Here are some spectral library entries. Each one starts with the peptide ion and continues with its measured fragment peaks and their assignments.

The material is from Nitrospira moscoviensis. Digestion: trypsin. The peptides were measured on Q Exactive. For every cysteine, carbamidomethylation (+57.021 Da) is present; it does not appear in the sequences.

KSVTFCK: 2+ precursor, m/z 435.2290
62.198[3];
63.983[2];
65.426[2];
72.081[4] imm(V);
72.385[2];
72.391[3];
72.525[2];
72.531[4];
72.534[6];
75.258[3];
76.254[2];
84.081[100] imm(K-NH3);
85.065[2];
86.097[3];
91.404[2];
96.939[2];
98.984[10];
101.107[5] a1;
110.071[2];
111.596[2];
120.080[9] imm(F);
129.102[49] y1-H2O;
130.086[5] y1-NH3;
133.042[10] imm(C(cam));
147.112[6] y1;
149.035[2];
153.593[2];
158.093[3];
162.986[2];
175.118[8];
186.123[3];
209.056[3];
210.949[2];
213.588[2];
224.541[2];
233.164[2];
274.016[10];
288.153[3] internal-SVT;
289.129[3] y2-H2O;
290.117[3] y2-NH3;
294.180[2];
300.682[2];
307.141[18] y2;
340.972[2];
390.779[3];
417.210[4];
426.717[4] parent-NH3++;
454.207[7] y3;
490.645[2];
513.281[2];
555.252[6] y4;
654.326[3] y5;
741.350[10] y6
Chance of being right: 99%

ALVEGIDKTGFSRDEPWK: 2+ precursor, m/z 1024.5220
157.132[55] a2;
160.387[17];
166.726[16];
185.127[100] b2;
201.121[18];
221.492[23];
244.127[28] internal-DK;
256.145[20] internal-PW-CO;
284.138[22] internal-PW;
284.196[51] b3;
286.138[28] internal-VEG;
302.148[17];
333.189[22] y2;
349.909[15];
371.188[19];
430.244[64] y3;
451.337[17];
676.346[24];
818.406[36] y14++;
836.192[18];
917.452[24] y7;
927.516[26] b9;
932.451[30] y16++;
932.969[28];
960.462[18];
1121.527[56] y9;
1206.546[25];
1222.574[66] y10;
1350.675[47] y11;
1351.667[48] y11 isotope;
1465.693[56] y12;
1489.742[23] b14;
1490.714[30];
1618.771[35] y14-NH3;
1619.810[20];
1635.802[36] y14
Chance of being right: 99%